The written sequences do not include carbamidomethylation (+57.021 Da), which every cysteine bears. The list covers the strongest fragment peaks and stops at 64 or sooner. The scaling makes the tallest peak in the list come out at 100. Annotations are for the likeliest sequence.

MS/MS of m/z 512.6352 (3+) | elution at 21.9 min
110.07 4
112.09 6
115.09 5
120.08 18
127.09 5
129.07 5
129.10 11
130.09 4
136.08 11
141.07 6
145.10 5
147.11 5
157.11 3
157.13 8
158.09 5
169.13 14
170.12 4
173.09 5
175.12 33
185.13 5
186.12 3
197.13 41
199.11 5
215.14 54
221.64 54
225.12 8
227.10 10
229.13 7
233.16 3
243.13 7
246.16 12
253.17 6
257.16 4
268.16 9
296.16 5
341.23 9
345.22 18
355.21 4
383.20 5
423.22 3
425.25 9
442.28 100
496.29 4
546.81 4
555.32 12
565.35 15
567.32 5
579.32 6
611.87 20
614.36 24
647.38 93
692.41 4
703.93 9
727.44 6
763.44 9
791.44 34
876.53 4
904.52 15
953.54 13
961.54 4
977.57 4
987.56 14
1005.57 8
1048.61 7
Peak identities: 175.12 -> y1+; 246.16 -> y2+; 345.22 -> y3+; 442.28 -> y4+; 221.64 -> y4++; 257.16 -> y5++; 614.36 -> y6+; 727.44 -> y7+; 953.54 -> y9+; 555.32 -> y10++; 611.87 -> y11++; 647.38 -> y12++; 703.93 -> y13++; 243.13 -> b2+; 157.11 -> y1-H2O+; 158.09 -> y1-NH3+; 229.13 -> y2-NH3+; 425.25 -> y4-NH3+; 496.29 -> y5-NH3+; 546.81 -> y10-NH3++; 225.12 -> b2-H2O+; 296.16 -> b3-H2O+; 565.35 -> b5-H2O+; 791.44 -> b7-H2O+; 904.52 -> b8-H2O+; 1005.57 -> b9-H2O+; 215.14 -> a2+; 145.10 -> internal TA-CO; 157.13 -> internal LA-CO; 169.13 -> internal PV-CO; 173.09 -> internal TA; 185.13 -> internal LA; 197.13 -> internal PV; 199.11 -> internal PE-CO; 227.10 -> internal PE; 268.16 -> internal APV; 341.23 -> internal ALR; 383.20 -> internal RPE; 112.09 -> immonium R-NH3
Leading candidate: ELALRPELTAPVAR - near certain, 99%
Mods: none
Chemical formula: C68H118N20O20
Monoisotopic mass: 1534.8831 Da
Matched intensity: 82%
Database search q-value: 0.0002
From protein: Histidine--tRNA ligase (hisS, O26346)
Location: 72-85
Taxon: Methanothermobacter thermautotrophicus
Precursor neutral mass: 1534.884 Da
Order not shown by the fragments: P6-E7

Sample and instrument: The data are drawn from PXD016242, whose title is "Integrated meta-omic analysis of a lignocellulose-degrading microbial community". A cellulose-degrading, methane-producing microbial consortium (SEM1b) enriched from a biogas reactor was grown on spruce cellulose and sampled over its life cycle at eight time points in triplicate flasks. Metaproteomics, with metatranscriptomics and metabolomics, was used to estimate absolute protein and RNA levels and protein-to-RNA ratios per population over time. Recorded for this sample: organism: SEM1b microbial consortium (Ruminiclostridium thermocellum, Coprothermobacter proteolyticus, Methanothermobacter thermautotrophicus and others); material: cells from culture; medium: spruce cellulose medium; time: 13 h. The proteins were cleaved with trypsin. Instrument: Q Exactive (fragmentation by HCD).